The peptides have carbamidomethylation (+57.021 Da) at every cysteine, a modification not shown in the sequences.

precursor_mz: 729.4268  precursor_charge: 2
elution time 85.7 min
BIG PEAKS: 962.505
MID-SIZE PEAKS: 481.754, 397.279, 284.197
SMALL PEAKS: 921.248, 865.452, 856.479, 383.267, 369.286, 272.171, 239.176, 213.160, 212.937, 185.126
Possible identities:
* LAVLVPPAAPQEPR, probability 90%
Mods: none | Precursor error: -0.8 ppm | Bonds covered: 6 of 13 | Neutral mass: 1456.839 Da | Residues the ladder does not order: L1-A2, P7-E12, P13-R14
Interpreted peaks: 272.171 (y2) | 865.452 (y8) | 962.505 (y9) | 481.754 (y9++) | 185.126 (b2) | 284.197 (b3) | 397.279 (b4) | 369.286 (a4) | 213.160 (VL internal) | 383.267 (AVLV internal)

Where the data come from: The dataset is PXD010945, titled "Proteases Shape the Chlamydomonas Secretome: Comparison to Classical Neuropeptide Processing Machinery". Taxon: Chlamydomonas reinhardtii. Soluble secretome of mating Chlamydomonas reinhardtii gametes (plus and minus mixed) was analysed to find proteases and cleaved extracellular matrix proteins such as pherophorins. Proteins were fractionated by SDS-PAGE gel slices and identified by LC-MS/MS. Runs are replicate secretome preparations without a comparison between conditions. Experimental condition: material: soluble secretome of mating gametes; extract: SDS-PAGE gel slice, tryptic digest. Protease for the digest: trypsin. Tandem mass spectra were obtained on Orbitrap Fusion.